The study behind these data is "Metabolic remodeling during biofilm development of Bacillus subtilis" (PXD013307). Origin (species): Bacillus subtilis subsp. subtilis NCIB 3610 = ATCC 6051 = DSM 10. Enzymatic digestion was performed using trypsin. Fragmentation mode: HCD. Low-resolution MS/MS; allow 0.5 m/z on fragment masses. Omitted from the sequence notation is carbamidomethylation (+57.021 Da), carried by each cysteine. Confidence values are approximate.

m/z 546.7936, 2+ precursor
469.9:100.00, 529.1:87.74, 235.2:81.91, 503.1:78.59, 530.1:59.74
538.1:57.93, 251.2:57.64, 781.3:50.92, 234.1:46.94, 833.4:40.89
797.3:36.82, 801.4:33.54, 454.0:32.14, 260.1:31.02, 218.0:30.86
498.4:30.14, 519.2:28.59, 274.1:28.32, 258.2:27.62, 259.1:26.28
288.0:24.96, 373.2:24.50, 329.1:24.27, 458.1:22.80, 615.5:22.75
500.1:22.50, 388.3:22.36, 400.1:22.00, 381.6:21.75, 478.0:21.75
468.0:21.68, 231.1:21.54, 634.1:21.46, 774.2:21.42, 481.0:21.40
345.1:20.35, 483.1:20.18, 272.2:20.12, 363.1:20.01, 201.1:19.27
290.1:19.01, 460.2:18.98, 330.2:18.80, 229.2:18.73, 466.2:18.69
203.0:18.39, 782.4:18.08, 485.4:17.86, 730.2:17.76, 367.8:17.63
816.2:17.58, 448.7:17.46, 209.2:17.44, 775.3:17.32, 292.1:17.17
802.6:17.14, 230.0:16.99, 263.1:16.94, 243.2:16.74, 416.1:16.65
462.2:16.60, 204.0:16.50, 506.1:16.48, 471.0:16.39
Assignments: 260.1 = y2 +IK; 388.3 = y4 +GA; 615.5 = y6 +LN; 730.2 = y7 +D; 801.4 = y8 +A; 469.9 = y9++ +H; 498.4 = y10++ +G; 292.1 = b3 +PGH; 363.1 = b4 +A; 478.0 = b5 +D; 833.4 = b9; 274.1 = b3-H2O; 345.1 = b4-H2O; 460.2 = b5-H2O; 538.1 = p-H2O++; 802.6 = y8 isotope
Peptide: PGHADLNGAIK (very high)
Formula: C47H77N15O15 | Theoretical neutral mass: 1091.5724 Da | Bond coverage: 7 of 10 | Protein match: Chorismate synthase (aroC, P31104)